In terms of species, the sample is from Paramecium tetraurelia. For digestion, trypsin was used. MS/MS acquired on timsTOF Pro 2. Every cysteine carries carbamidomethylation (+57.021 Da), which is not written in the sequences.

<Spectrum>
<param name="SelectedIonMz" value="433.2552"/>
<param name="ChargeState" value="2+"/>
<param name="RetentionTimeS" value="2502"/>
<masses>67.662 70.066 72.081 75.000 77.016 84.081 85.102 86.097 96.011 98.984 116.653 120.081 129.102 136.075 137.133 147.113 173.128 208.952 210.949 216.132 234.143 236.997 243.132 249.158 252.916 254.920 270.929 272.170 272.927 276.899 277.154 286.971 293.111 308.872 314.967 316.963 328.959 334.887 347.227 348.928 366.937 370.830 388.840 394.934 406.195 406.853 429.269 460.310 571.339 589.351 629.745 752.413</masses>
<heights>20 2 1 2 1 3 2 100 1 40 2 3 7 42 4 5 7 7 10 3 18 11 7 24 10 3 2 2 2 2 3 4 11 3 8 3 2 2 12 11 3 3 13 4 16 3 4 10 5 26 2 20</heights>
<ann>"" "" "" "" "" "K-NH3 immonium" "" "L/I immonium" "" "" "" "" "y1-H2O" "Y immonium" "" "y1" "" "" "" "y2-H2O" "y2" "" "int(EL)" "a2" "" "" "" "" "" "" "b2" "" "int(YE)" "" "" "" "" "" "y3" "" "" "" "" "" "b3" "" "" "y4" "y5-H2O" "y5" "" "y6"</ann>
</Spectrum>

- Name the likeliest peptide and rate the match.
  IYELLSK [0.95]

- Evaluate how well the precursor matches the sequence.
  Theoretical m/z 433.2551; mass error +0.2 ppm.

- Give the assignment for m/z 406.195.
  m/z 406.195 = b3; the first 3 residues (IYE), charge 1+.